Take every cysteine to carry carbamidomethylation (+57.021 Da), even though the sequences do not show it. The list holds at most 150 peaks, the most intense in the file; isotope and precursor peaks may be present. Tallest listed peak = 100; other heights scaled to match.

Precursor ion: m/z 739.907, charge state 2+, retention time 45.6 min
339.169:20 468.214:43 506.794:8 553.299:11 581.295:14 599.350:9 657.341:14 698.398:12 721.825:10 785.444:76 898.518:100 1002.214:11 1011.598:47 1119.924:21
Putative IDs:
1. (pyro)-QVAGEILSFFTRK | 90%
Modifications: cyclisation to pyroglutamate on the N-terminus; Monoisotopic mass: 1477.7929 Da; Cleavages seen: 5 of 12; Order not shown by the fragments: Q1-G4, F9-K13
Ion assignments: b4 = 339.169, b5 = 468.214, a6 = 553.299, b6 = 581.295, y5 = 698.398, y6 = 785.444, y7 = 898.518, y8 = 1011.598

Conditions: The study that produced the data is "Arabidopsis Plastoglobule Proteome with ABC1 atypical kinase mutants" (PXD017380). Derived from Arabidopsis thaliana. Experimental condition: strain: Col-0; time: 2.5 weeks growth; medium: soil, 16 hour photoperiod. Digestion: trypsin. Spectra were acquired on Q Exactive.